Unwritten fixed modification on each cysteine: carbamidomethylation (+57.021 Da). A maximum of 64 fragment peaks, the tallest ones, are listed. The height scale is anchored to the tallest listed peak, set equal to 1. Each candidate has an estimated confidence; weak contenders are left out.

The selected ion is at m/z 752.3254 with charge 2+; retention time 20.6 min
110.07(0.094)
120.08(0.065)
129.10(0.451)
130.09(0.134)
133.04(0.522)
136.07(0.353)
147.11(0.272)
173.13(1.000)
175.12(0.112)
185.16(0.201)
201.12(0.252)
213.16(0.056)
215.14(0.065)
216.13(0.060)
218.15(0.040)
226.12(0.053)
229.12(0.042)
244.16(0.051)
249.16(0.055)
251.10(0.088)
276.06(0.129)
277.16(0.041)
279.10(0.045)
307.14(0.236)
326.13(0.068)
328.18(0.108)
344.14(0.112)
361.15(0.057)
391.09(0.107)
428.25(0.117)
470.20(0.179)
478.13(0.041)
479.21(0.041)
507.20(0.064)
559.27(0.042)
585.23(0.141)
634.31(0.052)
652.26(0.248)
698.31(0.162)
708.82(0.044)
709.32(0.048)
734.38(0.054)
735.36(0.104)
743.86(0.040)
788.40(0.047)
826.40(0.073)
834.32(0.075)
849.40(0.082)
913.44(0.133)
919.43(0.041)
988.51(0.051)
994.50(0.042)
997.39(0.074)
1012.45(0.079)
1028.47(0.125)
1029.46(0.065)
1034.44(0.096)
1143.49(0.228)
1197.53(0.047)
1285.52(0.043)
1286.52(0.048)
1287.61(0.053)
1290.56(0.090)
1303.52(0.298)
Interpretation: SLCDDSKLDYCK
Certainty: secure
Other candidates: n/a
Mods: only the fixed ones; Theoretical neutral mass: 1502.6381 Da; Mass error: -1.3 ppm; Explained intensity: 69%; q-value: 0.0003; Precursor neutral mass: 1502.636 Da
Peak identities: a2 (173.13); imm C(cam) (133.04); y1-H2O (129.10); imm Y (136.07); y10 (1303.52); y1 (147.11); b2 (201.12); y10^2 (652.26); y2 (307.14); y9 (1143.49); y3 (470.20); y5 (698.31); y4 (585.23); y1-NH3 (130.09); y7 (913.44); int CD (276.06); y8 (1028.47); int CDD (391.09); b9 (1034.44); int DY-CO (251.10); y6 (826.40); int SK (216.13); b3 (361.15); y10-H2O 13C (1286.52); int DY (279.10); y10-H2O (1285.52); int LD (229.12)

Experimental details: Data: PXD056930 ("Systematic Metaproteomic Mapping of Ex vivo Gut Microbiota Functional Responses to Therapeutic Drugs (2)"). Experimental condition: organism: human gut metagenome; material: feces (ex vivo cultured gut microbiota). The digesting enzyme was trypsin. Mass spectrometer Orbitrap Exploris 480, fragmentation HCD.